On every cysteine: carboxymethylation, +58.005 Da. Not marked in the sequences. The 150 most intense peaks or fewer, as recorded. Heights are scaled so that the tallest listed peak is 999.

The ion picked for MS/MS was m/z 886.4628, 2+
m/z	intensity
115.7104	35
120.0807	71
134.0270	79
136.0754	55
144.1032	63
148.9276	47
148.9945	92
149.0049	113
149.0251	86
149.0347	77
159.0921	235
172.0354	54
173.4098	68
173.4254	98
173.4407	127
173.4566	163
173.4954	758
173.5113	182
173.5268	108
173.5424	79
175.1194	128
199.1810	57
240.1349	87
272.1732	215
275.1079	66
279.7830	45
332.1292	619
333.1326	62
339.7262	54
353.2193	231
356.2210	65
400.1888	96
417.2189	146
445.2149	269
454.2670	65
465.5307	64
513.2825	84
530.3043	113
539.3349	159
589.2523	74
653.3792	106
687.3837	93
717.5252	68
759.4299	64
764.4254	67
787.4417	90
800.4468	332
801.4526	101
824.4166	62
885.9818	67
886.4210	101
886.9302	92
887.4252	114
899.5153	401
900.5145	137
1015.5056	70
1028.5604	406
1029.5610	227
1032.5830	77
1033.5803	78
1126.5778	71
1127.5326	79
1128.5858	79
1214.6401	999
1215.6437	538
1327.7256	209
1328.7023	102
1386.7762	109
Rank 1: LGCLIWEVFNGPLPR
Probability correct: 99%
Mods: only the fixed ones | Mass error: -0.9 ppm | Share of listed intensity explained: 53% | Source protein: N-terminal kinase-like protein (SCYL1, Q96KG9)
What each peak is: 120.0807 -> F immonium, 159.0921 -> W immonium, 175.1194 -> y1, 272.1732 -> y2, 275.1079 -> int(CL), 332.1292 -> b3, 333.1326 -> b3 iso1, 417.2189 -> a4, 445.2149 -> b4, 539.3349 -> y5, 653.3792 -> y6, 800.4468 -> y7, 801.4526 -> y7 iso1, 899.5153 -> y8, 900.5145 -> y8 iso1, 1028.5604 -> y9, 1029.5610 -> y9 iso1, 1214.6401 -> y10, 1215.6437 -> y10 iso1, 1327.7256 -> y11

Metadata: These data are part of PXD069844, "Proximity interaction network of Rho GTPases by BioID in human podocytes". Derived from Homo sapiens. For digestion, trypsin was used. Analysis was carried out on Orbitrap Fusion.